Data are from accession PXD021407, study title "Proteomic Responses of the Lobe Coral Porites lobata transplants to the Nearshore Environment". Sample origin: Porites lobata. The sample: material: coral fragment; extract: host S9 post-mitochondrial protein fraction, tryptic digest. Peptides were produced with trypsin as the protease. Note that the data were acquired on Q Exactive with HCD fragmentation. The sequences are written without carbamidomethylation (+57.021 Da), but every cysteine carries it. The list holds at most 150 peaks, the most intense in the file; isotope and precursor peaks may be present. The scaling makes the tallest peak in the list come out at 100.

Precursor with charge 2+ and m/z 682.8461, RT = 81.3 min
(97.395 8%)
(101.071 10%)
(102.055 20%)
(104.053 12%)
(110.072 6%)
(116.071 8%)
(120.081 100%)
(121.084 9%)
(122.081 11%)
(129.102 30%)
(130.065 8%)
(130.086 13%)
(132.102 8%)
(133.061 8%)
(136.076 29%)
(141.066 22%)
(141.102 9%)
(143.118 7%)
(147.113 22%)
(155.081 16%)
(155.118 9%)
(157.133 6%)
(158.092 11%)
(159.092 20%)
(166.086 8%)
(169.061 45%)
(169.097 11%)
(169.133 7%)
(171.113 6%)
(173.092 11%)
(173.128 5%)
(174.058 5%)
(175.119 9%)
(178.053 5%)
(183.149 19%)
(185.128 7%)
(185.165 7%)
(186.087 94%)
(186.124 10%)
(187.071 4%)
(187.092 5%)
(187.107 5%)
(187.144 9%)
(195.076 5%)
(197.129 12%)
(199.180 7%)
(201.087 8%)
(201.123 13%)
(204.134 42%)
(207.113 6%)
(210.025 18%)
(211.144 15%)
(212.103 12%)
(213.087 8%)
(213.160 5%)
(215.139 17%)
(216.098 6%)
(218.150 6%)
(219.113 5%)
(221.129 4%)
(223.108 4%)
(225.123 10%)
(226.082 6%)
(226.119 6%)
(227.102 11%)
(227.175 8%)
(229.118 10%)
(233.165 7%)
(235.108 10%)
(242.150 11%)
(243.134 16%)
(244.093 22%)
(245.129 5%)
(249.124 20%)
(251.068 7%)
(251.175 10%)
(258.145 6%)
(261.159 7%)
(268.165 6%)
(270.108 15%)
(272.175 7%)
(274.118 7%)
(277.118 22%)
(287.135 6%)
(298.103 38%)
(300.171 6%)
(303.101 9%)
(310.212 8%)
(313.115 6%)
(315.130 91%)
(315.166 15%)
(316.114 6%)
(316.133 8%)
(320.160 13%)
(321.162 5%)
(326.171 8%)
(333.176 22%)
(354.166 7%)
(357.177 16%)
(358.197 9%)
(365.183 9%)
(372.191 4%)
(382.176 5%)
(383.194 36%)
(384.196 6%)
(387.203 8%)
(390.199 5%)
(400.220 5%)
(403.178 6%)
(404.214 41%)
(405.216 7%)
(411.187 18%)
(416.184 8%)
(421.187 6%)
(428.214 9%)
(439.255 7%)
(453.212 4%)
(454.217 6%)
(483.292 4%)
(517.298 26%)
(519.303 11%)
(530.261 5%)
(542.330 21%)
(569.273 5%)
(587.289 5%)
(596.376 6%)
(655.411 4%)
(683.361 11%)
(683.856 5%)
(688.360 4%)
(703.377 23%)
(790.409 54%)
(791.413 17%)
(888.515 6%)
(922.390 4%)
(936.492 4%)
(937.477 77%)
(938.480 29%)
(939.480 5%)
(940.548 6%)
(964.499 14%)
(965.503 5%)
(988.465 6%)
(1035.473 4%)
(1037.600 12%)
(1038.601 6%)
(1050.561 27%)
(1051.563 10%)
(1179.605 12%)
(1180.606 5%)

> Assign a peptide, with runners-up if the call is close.
ANELFSWLAEGK, probability 99%

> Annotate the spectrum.
102.055 -> imm(E), 120.081 -> imm(F), 121.084 -> imm(F) 13C, 129.102 -> y1-H2O+, 130.086 -> y1-NH3+, 147.113 -> y1+, 157.133 -> internal LA-CO, 158.092 -> a2+, 159.092 -> imm(W), 169.061 -> b2-NH3+, 173.092 -> internal AE-CO, 185.128 -> internal LA, 186.087 -> b2+, 186.124 -> y2-H2O+, 187.071 -> internal EG, 187.092 -> b2+ 13C, 187.107 -> y2-NH3+, 201.087 -> internal AE, 204.134 -> y2+, 207.113 -> internal FS-CO, 215.139 -> internal EL-CO, 216.098 -> internal NE-CO, 225.123 -> internal EL-H2O, 226.082 -> internal NE-H2O, 233.165 -> internal LF-CO, 235.108 -> internal FS, 243.134 -> internal EL, 244.093 -> internal NE, 261.159 -> internal LF, 272.175 -> internal WL-CO, 274.118 -> internal SW, 287.135 -> a3+, 298.103 -> b3-NH3+, 300.171 -> internal WL, 315.130 -> b3+, 315.166 -> y3-H2O+, 316.133 -> b3+ 13C, 333.176 -> y3+, 357.177 -> internal NEL, 372.191 -> internal ELF-H2O, 387.203 -> internal SWL, 390.199 -> internal ELF, 400.220 -> a4+, 403.178 -> internal FSW-H2O, 404.214 -> y4+, 405.216 -> y4+ 13C, 411.187 -> b4-NH3+, 421.187 -> internal FSW, 428.214 -> b4+, 517.298 -> y5+, 703.377 -> y6+, 790.409 -> y7+, 791.413 -> y7+ 13C, 937.477 -> y8+, 938.480 -> y8+ 13C, 939.480 -> y8+ 13C2, 1050.561 -> y9+, 1051.563 -> y9+ 13C, 1179.605 -> y10+, 1180.606 -> y10+ 13C

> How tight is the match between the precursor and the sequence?
m/z calculated: 682.8459. Resulting error: +0.3 ppm.

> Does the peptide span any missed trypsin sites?
None.